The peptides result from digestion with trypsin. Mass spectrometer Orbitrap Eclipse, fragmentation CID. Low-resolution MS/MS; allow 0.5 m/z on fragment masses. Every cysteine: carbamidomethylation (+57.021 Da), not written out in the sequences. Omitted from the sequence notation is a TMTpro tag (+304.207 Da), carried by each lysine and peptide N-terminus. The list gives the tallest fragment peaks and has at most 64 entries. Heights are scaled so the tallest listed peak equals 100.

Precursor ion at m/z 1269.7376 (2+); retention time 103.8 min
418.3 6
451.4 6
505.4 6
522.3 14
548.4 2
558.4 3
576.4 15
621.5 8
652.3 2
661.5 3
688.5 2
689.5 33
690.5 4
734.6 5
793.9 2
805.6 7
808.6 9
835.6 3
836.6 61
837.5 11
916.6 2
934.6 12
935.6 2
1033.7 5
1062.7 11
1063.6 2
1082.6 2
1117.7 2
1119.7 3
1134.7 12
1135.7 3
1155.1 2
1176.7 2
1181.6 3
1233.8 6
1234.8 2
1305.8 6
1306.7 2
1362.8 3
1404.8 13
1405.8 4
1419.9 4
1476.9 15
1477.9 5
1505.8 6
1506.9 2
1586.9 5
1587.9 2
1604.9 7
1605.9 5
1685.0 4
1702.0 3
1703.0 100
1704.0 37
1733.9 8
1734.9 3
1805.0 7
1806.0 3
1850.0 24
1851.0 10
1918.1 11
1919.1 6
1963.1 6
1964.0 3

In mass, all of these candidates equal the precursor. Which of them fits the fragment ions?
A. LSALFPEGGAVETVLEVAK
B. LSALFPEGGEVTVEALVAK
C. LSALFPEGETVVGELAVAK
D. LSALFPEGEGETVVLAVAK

B

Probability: 0.99
Explained peaks:
b1+ 418.3
y1+ 451.4
y2+ 522.3
a3+ 548.4
b3-H2O+ 558.4
b3+ 576.4
y3+ 621.5
a4+ 661.5
b4+ 689.5
b4+ isotope 690.5
y4+ 734.6
y5+ 805.6
a5+ 808.6
b5+ 836.6
b5+ isotope 837.5
y6-H2O+ 916.6
y6+ 934.6
y6+ isotope 935.6
y7+ 1033.7
b7+ 1062.7
b7+ isotope 1063.6
y8-NH3+ 1117.7
b8+ 1119.7
y8+ 1134.7
y8+ isotope 1135.7
b9+ 1176.7
y9+ 1233.8
y9+ isotope 1234.8
b10+ 1305.8
b10+ isotope 1306.7
y10+ 1362.8
b11+ 1404.8
b11+ isotope 1405.8
y11+ 1419.9
y12+ 1476.9
b12+ 1505.8
b12+ isotope 1506.9
b13-H2O+ 1586.9
b13+ 1604.9
y14-H2O+ 1685.0
y14+ 1703.0
y14+ isotope 1704.0
b14+ 1733.9
b14+ isotope 1734.9
b15+ 1805.0
b15+ isotope 1806.0
y15+ 1850.0
y15+ isotope 1851.0
b16+ 1918.1
b16+ isotope 1919.1
y16+ 1963.1
y16+ isotope 1964.0